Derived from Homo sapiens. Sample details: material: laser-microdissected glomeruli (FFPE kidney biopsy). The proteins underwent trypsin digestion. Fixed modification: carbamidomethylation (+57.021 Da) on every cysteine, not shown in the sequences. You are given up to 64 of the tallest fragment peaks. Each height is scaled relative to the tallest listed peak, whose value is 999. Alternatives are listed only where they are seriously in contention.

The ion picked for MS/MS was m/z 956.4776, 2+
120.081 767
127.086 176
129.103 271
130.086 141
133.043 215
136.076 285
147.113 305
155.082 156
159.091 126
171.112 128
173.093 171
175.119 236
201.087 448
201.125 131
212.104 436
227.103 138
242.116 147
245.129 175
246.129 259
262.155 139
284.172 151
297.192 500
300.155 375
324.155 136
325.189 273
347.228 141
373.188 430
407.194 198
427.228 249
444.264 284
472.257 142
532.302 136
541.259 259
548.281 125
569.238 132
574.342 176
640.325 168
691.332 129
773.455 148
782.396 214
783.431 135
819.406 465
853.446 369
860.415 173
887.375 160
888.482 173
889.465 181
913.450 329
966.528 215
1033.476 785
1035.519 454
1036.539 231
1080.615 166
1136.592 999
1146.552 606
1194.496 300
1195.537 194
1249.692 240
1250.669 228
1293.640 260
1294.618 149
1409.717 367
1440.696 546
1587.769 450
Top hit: GPGLFFFLPCLDTYHK
Reliability: 0.99
Next best: -
Molecular formula: C93H130N20O22S; Mass error: +0.9 ppm; Matched intensity: 40%; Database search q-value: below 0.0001; From protein: Podocin (NPHS2, Q9NP85); Organism: Homo sapiens; Observed mass: 1910.941 Da; Residues the ladder does not order: G1-P2, P9-D12, T13-Y14
Ions assigned:
120.081,Imm-F
127.086,a2
129.103,y1-H2O
130.086,y1-NH3
133.043,Imm-C(cam)
136.076,Imm-Y
147.113,y1
155.082,b2
212.104,b3
284.172,y2
297.192,a4
325.189,b4
444.264,a5
472.257,b5
548.281,y4
1033.476,y8
1146.552,y9
1293.640,y10
1440.696,y11
1587.769,y12